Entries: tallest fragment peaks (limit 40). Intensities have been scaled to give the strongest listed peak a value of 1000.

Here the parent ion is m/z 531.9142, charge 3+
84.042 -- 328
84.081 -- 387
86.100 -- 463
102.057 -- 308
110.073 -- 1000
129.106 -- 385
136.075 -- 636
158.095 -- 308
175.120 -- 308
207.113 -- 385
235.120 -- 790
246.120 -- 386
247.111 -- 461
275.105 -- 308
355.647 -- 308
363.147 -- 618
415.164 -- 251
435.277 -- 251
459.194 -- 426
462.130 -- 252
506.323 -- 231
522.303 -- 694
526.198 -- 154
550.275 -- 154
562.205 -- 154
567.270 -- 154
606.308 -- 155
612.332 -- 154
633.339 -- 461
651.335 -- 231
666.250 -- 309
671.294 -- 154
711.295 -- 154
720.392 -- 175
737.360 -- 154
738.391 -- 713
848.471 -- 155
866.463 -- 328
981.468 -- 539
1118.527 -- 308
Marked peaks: 175.120 is y1 +R, 435.277 is y3 +FL, 522.303 is y4 +S, 651.335 is y5 +E, 738.391 is y6 +S, 981.468 is y8 +DQ, 1118.527 is y9 +H, 158.095 is y1-NH3, 633.339 is y5-H2O, 275.105 is b2-NH3, 459.194 is b4-NH3, 355.647 is b6-H2O²⁺, 235.120 is internal PH, 110.073 is imm(H), 136.075 is imm(Y)
Peptide call: QYSPHDQSESFLR
Match probability: 0.99
Not ruled out: -
Explained intensity: 52% | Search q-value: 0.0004 | Precursor neutral mass: 1592.721 Da | Order not shown by the fragments: Q1-P4, D6-Q7, F11-L12

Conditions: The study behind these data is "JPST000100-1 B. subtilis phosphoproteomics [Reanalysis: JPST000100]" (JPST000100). The sample was sourced from Bacillus subtilis. Recorded for this sample: extract: phosphopeptide enrichment. The proteins underwent trypsin digestion. The measurements were made on TripleTOF 5600.